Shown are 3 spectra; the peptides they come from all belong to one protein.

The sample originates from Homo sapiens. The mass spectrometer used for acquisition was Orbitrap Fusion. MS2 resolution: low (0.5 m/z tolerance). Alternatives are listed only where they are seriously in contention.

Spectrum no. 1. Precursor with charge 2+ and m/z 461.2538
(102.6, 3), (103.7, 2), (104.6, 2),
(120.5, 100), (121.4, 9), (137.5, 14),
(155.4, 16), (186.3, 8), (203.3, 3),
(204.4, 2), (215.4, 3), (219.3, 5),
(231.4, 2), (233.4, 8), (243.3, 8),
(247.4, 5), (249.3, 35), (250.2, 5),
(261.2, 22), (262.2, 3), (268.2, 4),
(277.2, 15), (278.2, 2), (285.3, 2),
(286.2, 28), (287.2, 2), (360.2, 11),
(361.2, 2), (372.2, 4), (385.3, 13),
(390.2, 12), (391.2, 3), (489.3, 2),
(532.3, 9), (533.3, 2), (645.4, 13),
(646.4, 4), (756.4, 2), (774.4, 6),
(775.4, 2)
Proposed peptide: FELFVMK[Label:13C(6)15N(2)]
Estimated confidence: secure
Fragment matches:
(102.6, 3) ?, (103.7, 2) ?, (104.6, 2) ?,
(120.5, 100) ?, (121.4, 9) ?, (137.5, 14) ?,
(155.4, 16) ?, (186.3, 8) ?, (203.3, 3) ?,
(204.4, 2) ?, (215.4, 3) ?, (219.3, 5) ?,
(231.4, 2) ?, (233.4, 8) ?, (243.3, 8) ?,
(247.4, 5) ?, (249.3, 35) a_2, (250.2, 5) ?,
(261.2, 22) ?, (262.2, 3) ?, (268.2, 4) y_2-H2O,
(277.2, 15) b_2, (278.2, 2) ?, (285.3, 2) ?,
(286.2, 28) y_2, (287.2, 2) ?, (360.2, 11) ?,
(361.2, 2) ?, (372.2, 4) b_3-H2O, (385.3, 13) y_3,
(390.2, 12) b_3, (391.2, 3) b_3 iso1, (489.3, 2) ?,
(532.3, 9) y_4, (533.3, 2) y_4 iso1, (645.4, 13) y_5,
(646.4, 4) y_5 iso1, (756.4, 2) y_6-H2O, (774.4, 6) y_6,
(775.4, 2) y_6 iso1

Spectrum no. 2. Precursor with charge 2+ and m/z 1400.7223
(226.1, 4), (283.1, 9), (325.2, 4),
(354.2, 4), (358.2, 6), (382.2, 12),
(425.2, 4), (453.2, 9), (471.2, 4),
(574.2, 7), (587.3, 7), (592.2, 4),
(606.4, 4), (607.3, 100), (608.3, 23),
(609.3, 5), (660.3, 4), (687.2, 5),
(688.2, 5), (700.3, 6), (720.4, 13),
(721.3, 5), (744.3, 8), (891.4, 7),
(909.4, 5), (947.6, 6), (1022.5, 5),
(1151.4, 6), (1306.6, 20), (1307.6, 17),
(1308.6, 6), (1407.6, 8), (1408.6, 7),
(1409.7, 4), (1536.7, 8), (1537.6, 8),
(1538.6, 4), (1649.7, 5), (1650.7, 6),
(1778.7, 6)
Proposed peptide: SFLDELGFLEIETPMMNIIPGGAVAK[Label:13C(6)15N(2)]
Estimated confidence: secure
Fragment matches:
(226.1, 4) y_2, (283.1, 9) ?, (325.2, 4) y_3,
(354.2, 4) ?, (358.2, 6) ?, (382.2, 12) ?,
(425.2, 4) ?, (453.2, 9) y_5, (471.2, 4) ?,
(574.2, 7) b_5-H2O, (587.3, 7) ?, (592.2, 4) b_5,
(606.4, 4) ?, (607.3, 100) y_7, (608.3, 23) y_7 iso1,
(609.3, 5) ?, (660.3, 4) ?, (687.2, 5) b_6-H2O,
(688.2, 5) ?, (700.3, 6) ?, (720.4, 13) y_8,
(721.3, 5) y_8 iso1, (744.3, 8) b_7-H2O, (891.4, 7) b_8-H2O,
(909.4, 5) b_8, (947.6, 6) y_10, (1022.5, 5) b_9,
(1151.4, 6) b_10, (1306.6, 20) y_13, (1307.6, 17) y_13 iso1,
(1308.6, 6) ?, (1407.6, 8) y_14, (1408.6, 7) y_14 iso1,
(1409.7, 4) ?, (1536.7, 8) y_15, (1537.6, 8) y_15 iso1,
(1538.6, 4) ?, (1649.7, 5) y_16, (1650.7, 6) y_16 iso1,
(1778.7, 6) y_17

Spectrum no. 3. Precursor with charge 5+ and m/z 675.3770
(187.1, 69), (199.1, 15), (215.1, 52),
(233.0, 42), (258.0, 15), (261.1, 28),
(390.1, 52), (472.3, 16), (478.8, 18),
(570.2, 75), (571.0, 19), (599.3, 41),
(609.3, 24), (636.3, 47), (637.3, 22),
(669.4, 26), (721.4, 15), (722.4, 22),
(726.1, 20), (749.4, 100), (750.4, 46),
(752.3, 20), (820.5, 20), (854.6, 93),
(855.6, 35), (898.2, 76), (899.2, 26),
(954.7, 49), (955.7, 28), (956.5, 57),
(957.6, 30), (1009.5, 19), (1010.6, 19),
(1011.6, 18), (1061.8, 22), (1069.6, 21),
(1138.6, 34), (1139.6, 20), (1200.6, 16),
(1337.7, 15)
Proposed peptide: K[Label:13C(6)15N(2)]GELSIIPYEITLLSPC[Carbamidomethyl]LHMLPHLHFGLK[Label:13C(6)15N(2)]
Estimated confidence: secure
Fragment matches:
(187.1, 69) ?, (199.1, 15) ?, (215.1, 52) ?,
(233.0, 42) ?, (258.0, 15) ?, (261.1, 28) ?,
(390.1, 52) ?, (472.3, 16) y_4, (478.8, 18) y_8^2,
(570.2, 75) y_14^3 or b_10^2, (571.0, 19) ?, (599.3, 41) y_15^3,
(609.3, 24) y_5, (636.3, 47) b_6, (637.3, 22) b_6 iso1,
(669.4, 26) y_11^2, (721.4, 15) a_7, (722.4, 22) y_6,
(726.1, 20) y_12^2, (749.4, 100) b_7, (750.4, 46) b_7 iso1,
(752.3, 20) ?, (820.5, 20) ?, (854.6, 93) y_14^2,
(855.6, 35) ?, (898.2, 76) y_15^2, (899.2, 26) ?,
(954.7, 49) y_16^2, (955.7, 28) ?, (956.5, 57) y_8,
(957.6, 30) y_8 iso1, (1009.5, 19) b_9, (1010.6, 19) ?,
(1011.6, 18) ?, (1061.8, 22) y_18^2, (1069.6, 21) y_9,
(1138.6, 34) b_10, (1139.6, 20) b_10 iso1, (1200.6, 16) y_10,
(1337.7, 15) y_11

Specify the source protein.
Lysine--tRNA ligase (KARS1, Q15046).

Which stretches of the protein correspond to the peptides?
KGELSIIPYEITLLSPCLHMLPHLHFGLK (193-221), SFLDELGFLEIETPMMNIIPGGAVAK (256-281), FELFVMK (486-492).

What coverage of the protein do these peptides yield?
10%, that is 62 of 597 residues.